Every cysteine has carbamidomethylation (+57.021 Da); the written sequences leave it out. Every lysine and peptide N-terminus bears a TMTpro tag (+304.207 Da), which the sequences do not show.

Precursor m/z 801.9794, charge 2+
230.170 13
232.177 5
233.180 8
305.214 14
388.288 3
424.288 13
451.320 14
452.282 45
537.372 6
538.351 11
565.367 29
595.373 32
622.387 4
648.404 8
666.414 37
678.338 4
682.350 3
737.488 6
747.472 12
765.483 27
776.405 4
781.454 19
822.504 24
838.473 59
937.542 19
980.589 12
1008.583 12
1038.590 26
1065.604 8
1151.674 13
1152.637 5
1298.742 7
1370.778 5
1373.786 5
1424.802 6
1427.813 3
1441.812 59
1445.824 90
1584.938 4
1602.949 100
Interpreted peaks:
- y1 +K, 451.320
- y2 +S, 538.351
- y3 +G, 595.373
- y4 +W, 781.454
- y5 +G, 838.473
- y6 +V, 937.542
- y7 +T, 1038.590
- y8 +I, 1151.674
- b1 +F, 452.282
- b2 +I, 565.367
- b3 +T, 666.414
- b4 +V, 765.483
- b5 +G, 822.504
- b6 +W, 1008.583
- b7 +G, 1065.604
- b8 +S, 1152.637
- b3-H2O, 648.404
- b4-H2O, 747.472
- a1, 424.288
- a2, 537.372
- a4, 737.488
- a6, 980.589
- p, 1602.949
- whole tag, 305.214
Peptide: FITVGWGSK
Certainty: 0.99
Mods: only the fixed ones
Formula: C64[13C]14H121N13[15N]4O18
Intensity explained: 71%
Bond coverage: 8 of 8
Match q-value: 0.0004
Source protein: Elongator complex protein 1 (Elp1, Q8VHU4)
Position in protein: 158-166
Precursor neutral mass: 1601.944 Da

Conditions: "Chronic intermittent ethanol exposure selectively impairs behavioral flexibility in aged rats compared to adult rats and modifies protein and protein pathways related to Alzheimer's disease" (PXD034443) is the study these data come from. The sample under study is from Rattus norvegicus. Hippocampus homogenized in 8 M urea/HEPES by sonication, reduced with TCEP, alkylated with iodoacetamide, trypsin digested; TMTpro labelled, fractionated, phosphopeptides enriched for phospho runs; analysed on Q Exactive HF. The sample: material: hippocampus; time: aged (70 weeks old at start); tmt mix: ethanol gavage and water gavage rats; fraction: 2. Digested with trypsin. Note that the instrument was Q Exactive HF.